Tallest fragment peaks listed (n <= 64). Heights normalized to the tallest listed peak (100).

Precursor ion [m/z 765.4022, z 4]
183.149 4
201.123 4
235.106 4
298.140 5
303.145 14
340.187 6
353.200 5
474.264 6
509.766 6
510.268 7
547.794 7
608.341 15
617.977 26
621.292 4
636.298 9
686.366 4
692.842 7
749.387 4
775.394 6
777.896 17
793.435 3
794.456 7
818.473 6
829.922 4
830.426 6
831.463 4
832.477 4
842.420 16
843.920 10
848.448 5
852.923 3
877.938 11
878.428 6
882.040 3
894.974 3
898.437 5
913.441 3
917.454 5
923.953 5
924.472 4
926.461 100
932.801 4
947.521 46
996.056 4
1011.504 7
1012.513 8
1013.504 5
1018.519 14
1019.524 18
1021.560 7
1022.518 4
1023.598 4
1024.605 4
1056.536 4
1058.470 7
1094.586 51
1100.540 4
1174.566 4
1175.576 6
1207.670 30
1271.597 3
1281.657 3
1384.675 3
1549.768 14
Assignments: 303.145 y2, 1058.470 y9, 1271.597 y11, 636.298 y11^2, 1384.675 y12, 692.842 y12^2, 749.387 y13^2, 777.896 y14^2, 842.420 y15^2, 877.938 y16^2, 926.461 y17^2, 617.977 y17^3, 1056.536 y19^2, 608.341 b6, 353.200 b7^2, 818.473 b8, 947.521 b9, 474.264 b9^2, 1094.586 b10, 547.794 b10^2, 1207.670 b11, 917.454 y17-H2O^2, 298.140 int(PAQ(deam)), 340.187 int(PLE)
Top candidate: KGPEPVPLEFIPAQ(deam)GLLGRPGELC(cam)AQHF (prob. 0.99)
Modifications: deamidation on Q14 and carbamidomethylation on C24; Intensity explained: 64%; Backbone bonds with an ion: 14 of 27; Protein: Nucleolar complex protein 4 homolog (NOC4L, Q9BVI4); Residues: 486-513; Protein's organism: Homo sapiens

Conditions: Sampled organism(s): Homo sapiens. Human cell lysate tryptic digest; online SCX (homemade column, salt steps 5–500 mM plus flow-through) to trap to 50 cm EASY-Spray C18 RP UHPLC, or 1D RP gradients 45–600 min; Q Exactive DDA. Conditions of this sample: run type: fraction series; material: cell lysate tryptic digest; method: 2D SCX-RP UHPLC-MS/MS, long gradients; fraction: SCX 500 mM salt step. The fragments were produced by HCD.